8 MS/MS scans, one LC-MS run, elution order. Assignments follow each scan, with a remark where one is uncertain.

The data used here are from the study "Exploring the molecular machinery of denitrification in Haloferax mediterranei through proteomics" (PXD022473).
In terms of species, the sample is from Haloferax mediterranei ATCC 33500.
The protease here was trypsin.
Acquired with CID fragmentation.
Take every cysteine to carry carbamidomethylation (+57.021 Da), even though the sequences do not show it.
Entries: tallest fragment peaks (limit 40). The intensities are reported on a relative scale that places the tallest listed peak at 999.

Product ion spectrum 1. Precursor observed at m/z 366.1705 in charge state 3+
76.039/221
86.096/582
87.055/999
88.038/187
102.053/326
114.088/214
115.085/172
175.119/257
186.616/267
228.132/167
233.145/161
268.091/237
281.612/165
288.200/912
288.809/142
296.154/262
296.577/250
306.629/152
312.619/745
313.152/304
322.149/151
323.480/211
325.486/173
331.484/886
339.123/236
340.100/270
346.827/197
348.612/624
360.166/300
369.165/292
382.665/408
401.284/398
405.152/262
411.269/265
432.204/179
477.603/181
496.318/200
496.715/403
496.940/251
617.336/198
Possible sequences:
#1 NEVEADLIR plus a calcium ion in place of two protons (+37.947 Da), site not determined 0.90
Peaks accounted for:
87.055: a1
288.200: y2
86.096: imm(L/I)
401.284: y3
313.152: y5^2+
360.166: prec-H2O^3+
369.165: y6-NH3^2+
175.119: y1

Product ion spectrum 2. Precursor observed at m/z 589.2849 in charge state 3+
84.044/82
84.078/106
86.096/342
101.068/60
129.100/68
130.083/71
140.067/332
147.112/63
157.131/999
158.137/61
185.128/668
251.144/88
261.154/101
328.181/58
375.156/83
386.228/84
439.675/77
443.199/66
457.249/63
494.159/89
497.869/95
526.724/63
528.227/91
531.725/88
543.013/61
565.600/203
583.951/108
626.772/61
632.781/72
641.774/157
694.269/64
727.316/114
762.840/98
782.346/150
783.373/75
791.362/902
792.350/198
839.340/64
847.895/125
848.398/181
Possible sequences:
#1 ALGEIGSEEATQPIANK plus a calcium ion in place of two protons (+37.947 Da), site not determined 0.40
Peaks accounted for:
157.131: a2
791.362: y15^2+
185.128: b2
86.096: imm(L/I)
565.600: y16^3+
848.398: y16^2+ M+1
641.774: y12^2+
782.346: y15-H2O^2+
847.895: y16^2+
261.154: y2
762.840: y14^2+
84.044: imm(E-H2O)
632.781: y12-H2O^2+
129.100: y1-H2O
147.112: y1
158.137: a2 M+1

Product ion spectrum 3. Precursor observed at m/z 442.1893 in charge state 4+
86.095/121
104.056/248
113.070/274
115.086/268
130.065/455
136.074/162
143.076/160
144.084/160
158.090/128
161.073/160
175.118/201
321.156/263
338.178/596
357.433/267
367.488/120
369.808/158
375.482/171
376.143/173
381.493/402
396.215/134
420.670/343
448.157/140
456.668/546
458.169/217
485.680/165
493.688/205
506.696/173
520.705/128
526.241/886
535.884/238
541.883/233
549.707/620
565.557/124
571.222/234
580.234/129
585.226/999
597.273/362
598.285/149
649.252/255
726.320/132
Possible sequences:
#1 AAFFHQGDWAAGMYR, carrying a potassium ion in place of a proton (+37.956 Da) at an undetermined site 0.90
Peaks accounted for:
585.226: b10^2+
526.241: y4
549.707: b9^2+
338.178: y2
456.668: b8^2+
597.273: y5
115.086: a2
321.156: y2-NH3
649.252: b12^2+
541.883: y13^3+
175.118: y1
136.074: imm(Y)
448.157: b8-NH3^2+
158.090: y1-NH3
565.557: y14^3+

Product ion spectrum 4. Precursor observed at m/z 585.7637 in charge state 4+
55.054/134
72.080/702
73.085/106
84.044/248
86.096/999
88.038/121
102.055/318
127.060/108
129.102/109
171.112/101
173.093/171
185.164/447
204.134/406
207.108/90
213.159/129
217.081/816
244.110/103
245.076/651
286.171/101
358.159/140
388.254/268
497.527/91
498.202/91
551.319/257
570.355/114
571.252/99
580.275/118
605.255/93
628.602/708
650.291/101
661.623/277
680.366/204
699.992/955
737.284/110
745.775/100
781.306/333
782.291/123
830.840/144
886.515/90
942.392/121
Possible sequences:
#1 DELVAEAEDHIDDAVEYAIGK and a potassium ion in place of a proton (+37.956 Da), position not fixed by the fragments 0.40
Peaks accounted for:
86.096: imm(L/I)
217.081: a2
628.602: y17^3+
72.080: imm(V)
245.076: b2
185.164: int LV-CO
204.134: y2
781.306: b14^2+
102.055: imm(E)
661.623: y18^3+
388.254: y4
551.319: y5
84.044: imm(E-H2O)
680.366: y6
830.840: b15^2+
358.159: b3
213.159: int LV
88.038: a1
942.392: y17^2+
129.102: y1-H2O
171.112: int VA
745.775: b13^2+

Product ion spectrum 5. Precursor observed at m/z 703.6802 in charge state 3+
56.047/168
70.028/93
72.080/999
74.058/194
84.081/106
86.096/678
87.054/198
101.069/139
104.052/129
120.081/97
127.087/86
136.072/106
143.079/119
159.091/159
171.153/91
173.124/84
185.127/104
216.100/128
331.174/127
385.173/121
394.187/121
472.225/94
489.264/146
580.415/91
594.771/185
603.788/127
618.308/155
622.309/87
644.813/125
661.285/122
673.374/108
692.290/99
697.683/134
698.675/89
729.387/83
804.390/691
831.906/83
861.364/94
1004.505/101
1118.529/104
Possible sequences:
#1 VN[+0.9840]NTFDSVLNTVWEDNLK 0.55
#2 VNN[+0.9840]TFDSVLNTVWEDNLK 0.30
Localization is not certain.
Peaks accounted for for the leading candidate:
72.080: imm(V)
804.390: y6
86.096: imm(L/I)
87.054: imm(N)
159.091: imm(W)
618.308: y5
489.264: y4
697.683: prec-H2O^3+
216.100: int NT
394.187: y6-NH3^2+
84.081: imm(K-NH3)
1118.529: y9
1004.505: y8
692.290: b6
120.081: imm(F)
861.364: b8-NH3
831.906: y14-NH3^2+

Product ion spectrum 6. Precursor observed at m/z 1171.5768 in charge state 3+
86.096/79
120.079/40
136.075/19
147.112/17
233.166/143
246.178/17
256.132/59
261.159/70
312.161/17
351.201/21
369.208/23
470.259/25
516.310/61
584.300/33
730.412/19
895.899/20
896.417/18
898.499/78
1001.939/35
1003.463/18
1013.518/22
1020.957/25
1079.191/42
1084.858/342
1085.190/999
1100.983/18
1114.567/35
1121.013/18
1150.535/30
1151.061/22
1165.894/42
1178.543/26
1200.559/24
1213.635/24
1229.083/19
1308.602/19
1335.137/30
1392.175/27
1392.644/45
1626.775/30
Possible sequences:
#1 FIPGTLTNPDYAGYIEPDVVVVTDPIGDAQAVK + a calcium ion in place of two protons (+37.947 Da) (site open) 0.40
Peaks accounted for:
1085.190: y31^3+ M+1
1084.858: y31^3+
233.166: a2
86.096: imm(L/I)
898.499: y9
261.159: b2
516.310: y5
1165.894: prec-NH3^3+
120.079: imm(F)
1114.567: y11
584.300: int PGTLTN
1335.137: y25^2+
1626.775: y31^2+
470.259: int PGTLT
1213.635: y12
369.208: int IPGT
1013.518: y10
1229.083: y23^2+
730.412: b7
136.075: imm(Y)
147.112: y1
246.178: y2

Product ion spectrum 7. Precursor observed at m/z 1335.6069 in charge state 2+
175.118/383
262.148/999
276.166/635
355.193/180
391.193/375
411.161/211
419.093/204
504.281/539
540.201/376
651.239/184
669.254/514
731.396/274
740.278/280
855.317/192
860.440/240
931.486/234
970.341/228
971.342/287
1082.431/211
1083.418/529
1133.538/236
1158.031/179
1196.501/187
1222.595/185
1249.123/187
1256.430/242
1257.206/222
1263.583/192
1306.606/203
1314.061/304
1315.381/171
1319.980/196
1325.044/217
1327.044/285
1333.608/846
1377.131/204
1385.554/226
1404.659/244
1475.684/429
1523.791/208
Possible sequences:
#1 QDGQEQADD[-18.0106]IIAAAESDAENILESR 0.40
#2 QDGQEQAD[-18.0106]DIIAAAESDAENILESR 0.20
Localization is not certain.
Peaks accounted for for the leading candidate:
262.148: y2
1333.608: y12
504.281: y4
669.254: b6-NH3
1475.684: y14
175.118: y1
540.201: b5-H2O
391.193: y3
740.278: b7-NH3
731.396: y6
1404.659: y13
860.440: y7
1133.538: y10
931.486: y8
1082.431: b10
411.161: b4-H2O
855.317: b8-NH3

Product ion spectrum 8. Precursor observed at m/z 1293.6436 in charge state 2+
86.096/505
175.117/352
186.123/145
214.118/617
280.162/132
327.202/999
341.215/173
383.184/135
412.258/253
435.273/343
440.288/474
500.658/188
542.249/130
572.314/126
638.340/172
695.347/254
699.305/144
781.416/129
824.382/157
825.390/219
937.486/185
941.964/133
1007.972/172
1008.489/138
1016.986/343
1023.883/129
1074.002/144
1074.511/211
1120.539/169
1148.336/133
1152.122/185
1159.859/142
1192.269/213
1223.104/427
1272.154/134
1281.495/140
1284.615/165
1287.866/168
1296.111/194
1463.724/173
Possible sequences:
#1 [+43.0058]-VALLNPEDLDGAQQAAIEEMLFR 0.40
Peaks accounted for:
327.202: b3
214.118: b2
86.096: imm(L/I)
440.288: b4
175.117: y1
435.273: y3
1016.986: y18^2+
695.347: y5
1074.511: y19^2+ M+1
937.486: y7
1463.724: y13
341.215: int LLN
1007.972: y18-H2O^2+
824.382: y6
186.123: a2
1074.002: y19^2+
1008.489: y18-NH3^2+